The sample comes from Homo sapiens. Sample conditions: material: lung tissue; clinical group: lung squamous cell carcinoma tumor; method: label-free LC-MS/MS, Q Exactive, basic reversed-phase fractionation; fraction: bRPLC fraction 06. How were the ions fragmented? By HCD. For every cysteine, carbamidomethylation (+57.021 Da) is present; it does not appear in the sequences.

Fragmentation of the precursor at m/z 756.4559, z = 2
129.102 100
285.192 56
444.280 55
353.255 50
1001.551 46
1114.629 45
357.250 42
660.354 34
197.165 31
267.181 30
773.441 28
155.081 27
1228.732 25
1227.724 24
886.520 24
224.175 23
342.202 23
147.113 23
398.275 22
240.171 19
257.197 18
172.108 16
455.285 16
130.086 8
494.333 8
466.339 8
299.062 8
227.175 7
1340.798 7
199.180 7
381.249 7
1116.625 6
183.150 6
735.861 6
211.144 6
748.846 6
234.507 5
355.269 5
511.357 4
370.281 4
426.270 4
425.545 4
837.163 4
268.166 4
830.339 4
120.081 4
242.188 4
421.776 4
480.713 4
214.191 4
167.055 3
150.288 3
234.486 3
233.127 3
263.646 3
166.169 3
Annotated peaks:
129.102 y1-H2O
130.086 y1-NH3
147.113 y1
172.108 b1
183.150 PI-CO internal
199.180 II-CO internal
211.144 PI internal
227.175 II internal
242.188 y2-H2O
257.197 a2
267.181 b2-H2O
268.166 b2-NH3
285.192 b2
342.202 ILD internal
357.250 y3
370.281 a3
381.249 b3-NH3
398.275 b3
426.270 y4-H2O
444.280 y4
455.285 IILD internal
494.333 b4-NH3
511.357 b4
660.354 y6
773.441 y7
886.520 y8
1001.551 y9
1114.629 y10
1227.724 y11
1228.732 y11 iso1
1340.798 y12
Top hit: [Carbamyl]-KIILDLISESPIK
How sure: high, 99%
Theoretical neutral mass: 1510.8970 Da
Matched intensity: 75%
Protein: Heterogeneous nuclear ribonucleoprotein K (HNRNPK, P61978)
Protein positions: 207-219